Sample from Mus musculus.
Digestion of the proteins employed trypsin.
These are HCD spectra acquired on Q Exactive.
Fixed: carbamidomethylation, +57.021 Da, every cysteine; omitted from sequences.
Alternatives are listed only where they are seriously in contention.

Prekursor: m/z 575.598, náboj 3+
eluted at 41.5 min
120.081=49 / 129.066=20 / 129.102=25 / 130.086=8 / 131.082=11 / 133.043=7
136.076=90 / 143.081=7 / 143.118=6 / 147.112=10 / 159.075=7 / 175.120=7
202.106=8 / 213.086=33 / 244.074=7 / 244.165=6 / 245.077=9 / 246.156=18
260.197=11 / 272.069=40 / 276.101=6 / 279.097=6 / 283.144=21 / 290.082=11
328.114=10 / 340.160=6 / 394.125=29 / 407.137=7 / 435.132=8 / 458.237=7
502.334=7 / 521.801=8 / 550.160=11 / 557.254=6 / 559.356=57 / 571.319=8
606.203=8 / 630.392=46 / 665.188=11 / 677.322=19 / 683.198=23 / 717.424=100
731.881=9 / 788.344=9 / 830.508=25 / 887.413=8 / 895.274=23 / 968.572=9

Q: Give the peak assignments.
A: 147.112 = y1 +K, 260.197 = y2 +I, 502.334 = y3 +K[GG], 559.356 = y4 +G, 630.392 = y5 +A, 717.424 = y6 +S, 830.508 = y7 +I, 521.801 = y9^2+ +PD, 290.082 = b2 +EC, 683.198 = b5 +YDD, 895.274 = b7 +PD, 129.102 = y1-H2O, 130.086 = y1-NH3, 272.069 = b2-H2O, 435.132 = b3-H2O, 550.160 = b4-H2O, 665.188 = b5-H2O, 129.066 = int AG, 131.082 = int SA-CO, 159.075 = int SA, 213.086 = int DP, 279.097 = int YD, 328.114 = int DDP, 394.125 = int YDD, 458.237 = int SAGK[GG], 133.043 = C(cam) immonium, 136.076 = Y immonium

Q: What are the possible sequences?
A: ECYDDPDISAGK[GG]IK
Conf.: 99%